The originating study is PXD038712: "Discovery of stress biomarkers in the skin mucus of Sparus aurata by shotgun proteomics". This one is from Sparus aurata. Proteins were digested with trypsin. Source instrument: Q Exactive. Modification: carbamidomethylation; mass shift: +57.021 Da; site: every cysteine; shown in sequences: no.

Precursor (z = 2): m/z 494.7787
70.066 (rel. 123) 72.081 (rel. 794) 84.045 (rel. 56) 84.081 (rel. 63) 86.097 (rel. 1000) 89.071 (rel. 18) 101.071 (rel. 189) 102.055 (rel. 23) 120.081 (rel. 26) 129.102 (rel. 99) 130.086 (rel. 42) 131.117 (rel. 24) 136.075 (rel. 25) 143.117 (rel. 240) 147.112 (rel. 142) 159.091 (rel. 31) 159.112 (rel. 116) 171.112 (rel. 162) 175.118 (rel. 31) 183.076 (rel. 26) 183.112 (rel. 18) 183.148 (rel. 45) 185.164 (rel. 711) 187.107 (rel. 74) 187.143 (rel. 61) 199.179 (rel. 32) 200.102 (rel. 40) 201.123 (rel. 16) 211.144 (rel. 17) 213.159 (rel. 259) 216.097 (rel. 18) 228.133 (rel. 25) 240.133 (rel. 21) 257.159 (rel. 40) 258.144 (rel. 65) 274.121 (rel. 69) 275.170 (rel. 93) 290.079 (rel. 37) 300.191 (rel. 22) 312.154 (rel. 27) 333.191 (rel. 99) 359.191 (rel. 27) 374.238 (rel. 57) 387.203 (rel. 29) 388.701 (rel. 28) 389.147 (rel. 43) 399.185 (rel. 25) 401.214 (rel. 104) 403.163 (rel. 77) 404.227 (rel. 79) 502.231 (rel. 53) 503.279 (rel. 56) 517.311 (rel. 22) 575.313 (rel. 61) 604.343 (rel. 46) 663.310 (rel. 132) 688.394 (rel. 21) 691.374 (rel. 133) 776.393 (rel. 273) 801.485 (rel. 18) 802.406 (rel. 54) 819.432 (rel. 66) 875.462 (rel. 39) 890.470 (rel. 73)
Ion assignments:
mz,ion
72.081,immonium V
84.045,immonium E-H2O
84.081,immonium K-NH3
86.097,immonium L/I
101.071,immonium Q
102.055,immonium E
129.102,y1-H2O
130.086,y1-NH3
147.112,y1
185.164,a2
213.159,b2
228.133,int VQ
257.159,y2-H2O
258.144,y2-NH3
274.121,int LC
275.170,y2
290.079,int CE
374.238,y3
388.701,y6++
389.147,int CEV
403.163,int LCE
502.231,int VLCE
503.279,y4
663.310,y5
776.393,y6
875.462,y7
Putative peptide: LVLCEVQK
Reliability: confident, 99%
PTMs: only the fixed ones
Monoisotopic mass: 987.5423 Da
Mass error: +0.5 ppm
Matched intensity: 68%
Bond coverage: 7 of 7
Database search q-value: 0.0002
Precursor neutral mass: 987.543 Da